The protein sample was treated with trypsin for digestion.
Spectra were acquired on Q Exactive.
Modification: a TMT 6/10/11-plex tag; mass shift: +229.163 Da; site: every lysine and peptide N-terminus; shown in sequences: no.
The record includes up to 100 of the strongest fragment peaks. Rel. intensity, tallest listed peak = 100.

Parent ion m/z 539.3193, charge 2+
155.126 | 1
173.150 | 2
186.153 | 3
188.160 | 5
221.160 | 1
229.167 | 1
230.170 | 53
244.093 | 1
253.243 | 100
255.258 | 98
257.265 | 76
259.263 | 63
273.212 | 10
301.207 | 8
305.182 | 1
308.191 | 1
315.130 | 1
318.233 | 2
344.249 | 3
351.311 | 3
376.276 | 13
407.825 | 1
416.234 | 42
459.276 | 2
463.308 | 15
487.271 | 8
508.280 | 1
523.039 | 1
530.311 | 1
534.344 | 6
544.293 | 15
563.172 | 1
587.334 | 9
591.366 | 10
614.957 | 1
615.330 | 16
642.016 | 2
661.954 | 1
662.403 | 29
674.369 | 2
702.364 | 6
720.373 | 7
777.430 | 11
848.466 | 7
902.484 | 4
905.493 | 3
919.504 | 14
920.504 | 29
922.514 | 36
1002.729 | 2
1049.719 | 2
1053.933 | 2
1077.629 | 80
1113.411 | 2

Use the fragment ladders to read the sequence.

Precursor: m/z 539.3193; charge: 2+; neutral mass: 1076.624 Da.

For the y series, read from the C-terminus and start from water plus a proton (19.018):
y1 376.276: +357.258 = K(+229.16)
y2 463.308: +87.032 = S
y3 534.344: +71.036 = A
y4 591.366: +57.022 = G
y5 662.403: +71.037 = A
y6 777.430: +115.027 = D
Gap between the last y ion and the whole peptide (MH+): 300.20 = A with the terminal +229.16

Start at 1.007 (a proton) and follow the b series from the N-terminus:
b1 301.207: +300.200 = A with the terminal +229.16
b2 416.234: +115.027 = D
b3 487.271: +71.037 = A
b4 544.293: +57.022 = G
b5 615.330: +71.037 = A
b6 702.364: +87.034 = S
Last b ion to whole peptide (MH+, less water): 357.26 = K(+229.16)

Peptide matched to the spectrum: ADAGASK, computed mass 1076.623 Da.

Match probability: 99%
Assignments:
376.28 y1 +K
463.31 y2 +S
534.34 y3 +A
591.37 y4 +G
662.40 y5 +A
777.43 y6 +D
301.21 b1 +A
416.23 b2 +D
487.27 b3 +A
544.29 b4 +G
615.33 b5 +A
702.36 b6 +S
273.21 a1
459.28 a3
587.33 a5
674.37 a6
530.31 p-H2O(2+)
1077.63 p
244.09 int DAG
315.13 int DAGA
230.17 cleaved tag